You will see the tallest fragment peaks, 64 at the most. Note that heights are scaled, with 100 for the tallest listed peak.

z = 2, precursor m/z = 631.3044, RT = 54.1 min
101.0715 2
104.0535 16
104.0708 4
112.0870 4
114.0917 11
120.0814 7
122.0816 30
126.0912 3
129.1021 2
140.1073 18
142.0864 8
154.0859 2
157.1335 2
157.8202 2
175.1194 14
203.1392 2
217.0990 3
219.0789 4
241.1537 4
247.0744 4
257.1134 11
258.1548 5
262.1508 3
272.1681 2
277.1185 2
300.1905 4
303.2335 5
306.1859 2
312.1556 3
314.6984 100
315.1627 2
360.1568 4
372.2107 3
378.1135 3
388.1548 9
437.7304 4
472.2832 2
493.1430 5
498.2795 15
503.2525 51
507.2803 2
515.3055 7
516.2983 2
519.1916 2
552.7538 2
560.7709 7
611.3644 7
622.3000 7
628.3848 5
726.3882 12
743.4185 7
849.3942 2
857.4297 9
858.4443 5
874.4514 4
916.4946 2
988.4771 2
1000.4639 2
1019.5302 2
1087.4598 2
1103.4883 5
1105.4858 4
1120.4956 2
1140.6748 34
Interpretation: (+42.01)-VDMMDLPRSR
How sure: 99%
PTMs: acetylation on the N-terminus
Theoretical neutral mass: 1260.5955 Da
Cleavages seen: 8 of 9
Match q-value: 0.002
From protein: Replication protein A 14 kDa subunit (RPA3, P35244)
Residues: 2-11
Species: Homo sapiens
Fragment ions: imm. M = 104.0535; imm. R-17 = 112.0870; a1 = 114.0917; b1 = 142.0864; y1 = 175.1194; internal-DM-28 = 219.0789; internal-DM = 247.0744; b2 = 257.1134; y2 = 262.1508; y5-17^2 = 306.1859; y5^2 = 314.6984; a3 = 360.1568; y6^2 = 372.2107; internal-DMM = 378.1135; b3 = 388.1548; y7^2 = 437.7304; internal-DMMD = 493.1430; y4-17 = 498.2795; y8^2 = 503.2525; y4 = 515.3055; b4 = 519.1916; y9^2 = 560.7709; y5-17 = 611.3644; parent-18^2 = 622.3000; y5 = 628.3848; y6-17 = 726.3882; y6 = 743.4185; y7-17 = 857.4297; y7 = 874.4514; y8-17 = 988.4771; b8 = 1000.4639; y9-17 = 1103.4883

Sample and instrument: The sample material stems from Homo sapiens. The sample: strain: U2OS; material: cells (histone gel bands from total extract). The protease here was trypsin. Instrument: Q Exactive HF; fragmentation: HCD.